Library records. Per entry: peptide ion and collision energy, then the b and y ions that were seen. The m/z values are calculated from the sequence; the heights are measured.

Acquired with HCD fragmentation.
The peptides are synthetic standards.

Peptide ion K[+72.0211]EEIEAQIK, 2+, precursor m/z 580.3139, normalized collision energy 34
m/z 147.113 intensité 300 (y1)
m/z 260.197 intensité 265 (y2)
m/z 330.166 intensité 518 (b2)
m/z 388.255 intensité 153 (y3)
m/z 459.209 intensité 511 (b3)
m/z 459.293 intensité 396 (y4)
m/z 572.293 intensité 66 (b4)
m/z 588.335 intensité 412 (y5)
m/z 701.335 intensité 81 (b5)
m/z 701.419 intensité 381 (y6)
m/z 772.372 intensité 47 (b6)
m/z 830.462 intensité 999 (y7)
m/z 900.431 intensité 38 (b7)
m/z 959.504 intensité 559 (y8)

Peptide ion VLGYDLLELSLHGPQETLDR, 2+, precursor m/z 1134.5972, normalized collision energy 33
m/z 175.119 intensité 540 (y1)
m/z 213.160 intensité 232 (b2)
m/z 270.181 intensité 153 (b3)
m/z 290.146 intensité 46 (y2)
m/z 504.278 intensité 135 (y4)
m/z 548.271 intensité 173 (b5)
m/z 661.356 intensité 143 (b6)
m/z 804.423 intensité 133 (y14(2+))
m/z 858.432 intensité 327 (y7)
m/z 860.965 intensité 54 (y15(2+))
m/z 903.482 intensité 83 (b8)
m/z 915.453 intensité 999 (y8)
m/z 918.479 intensité 66 (y16(2+))
m/z 1052.512 intensité 803 (y9)
m/z 1085.063 intensité 69 (y19(2+))
m/z 1165.596 intensité 204 (y10)
m/z 1252.628 intensité 601 (y11)
m/z 1365.712 intensité 428 (y12)
m/z 1494.755 intensité 418 (y13)
m/z 1607.839 intensité 212 (y14)
m/z 1720.923 intensité 68 (y15)
m/z 1835.950 intensité 78 (y16)

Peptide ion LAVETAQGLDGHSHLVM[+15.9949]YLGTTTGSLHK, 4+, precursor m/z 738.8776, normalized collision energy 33
m/z 147.113 intensité 55 (y1)
m/z 185.128 intensité 716 (b2)
m/z 284.172 intensité 199 (y2)
m/z 284.197 intensité 116 (b3)
m/z 321.682 intensité 21 (y6(2+))
m/z 372.206 intensité 25 (y7(2+))
m/z 397.256 intensité 43 (y3)
m/z 413.239 intensité 48 (b4)
m/z 422.730 intensité 15 (y8(2+))
m/z 451.241 intensité 32 (y9(2+))
m/z 484.288 intensité 28 (y4)
m/z 541.309 intensité 141 (y5)
m/z 585.324 intensité 21 (b6)
m/z 592.630 intensité 26 (b17(3+))
m/z 640.318 intensité 33 (b13(2+))
m/z 642.357 intensité 240 (y6)
m/z 662.832 intensité 43 (y12(2+))
m/z 708.847 intensité 29 (b14(2+))
m/z 712.366 intensité 24 (y13(2+))
m/z 743.405 intensité 224 (y7)
m/z 765.389 intensité 45 (b15(2+))
m/z 790.062 intensité 30 (y22(3+))
m/z 837.438 intensité 25 (y15(2+))
m/z 844.452 intensité 187 (y8)
m/z 847.424 intensité 57 (y24(3+))
m/z 880.954 intensité 27 (y16(2+))
m/z 888.441 intensité 98 (b17(2+))
m/z 890.438 intensité 52 (y25(3+))
m/z 890.446 intensité 52 (b26(3+))
m/z 901.474 intensité 999 (y9)
m/z 969.973 intensité 54 (b18(2+))
m/z 977.994 intensité 121 (y18(2+))
m/z 1014.558 intensité 147 (y10)
m/z 1026.515 intensité 45 (b19(2+))
m/z 1035.507 intensité 147 (y19(2+))
m/z 1092.049 intensité 31 (y20(2+))
m/z 1120.560 intensité 238 (y21(2+))
m/z 1177.621 intensité 166 (y11)
m/z 1184.589 intensité 54 (y22(2+))
m/z 1220.108 intensité 55 (y23(2+))
m/z 1270.632 intensité 49 (y24(2+))
m/z 1324.657 intensité 110 (y12)
m/z 1423.725 intensité 36 (y13)

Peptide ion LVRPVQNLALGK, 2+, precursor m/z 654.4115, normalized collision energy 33
m/z 147.113 intensité 436 (y1)
m/z 204.134 intensité 842 (y2)
m/z 213.160 intensité 432 (b2)
m/z 317.218 intensité 569 (y3)
m/z 347.224 intensité 98 (b6(2+))
m/z 369.261 intensité 246 (b3)
m/z 372.224 intensité 46 (y7(2+))
m/z 388.255 intensité 231 (y4)
m/z 404.245 intensité 361 (b7(2+))
m/z 460.787 intensité 339 (b8(2+))
m/z 496.306 intensité 110 (b9(2+))
m/z 565.382 intensité 58 (b5)
m/z 693.441 intensité 219 (b6)
m/z 743.441 intensité 293 (y7)
m/z 807.484 intensité 552 (b7)
m/z 920.568 intensité 302 (b8)
m/z 939.562 intensité 215 (y9)
m/z 991.605 intensité 999 (b9)
m/z 1104.689 intensité 591 (b10)
m/z 1161.710 intensité 209 (b11)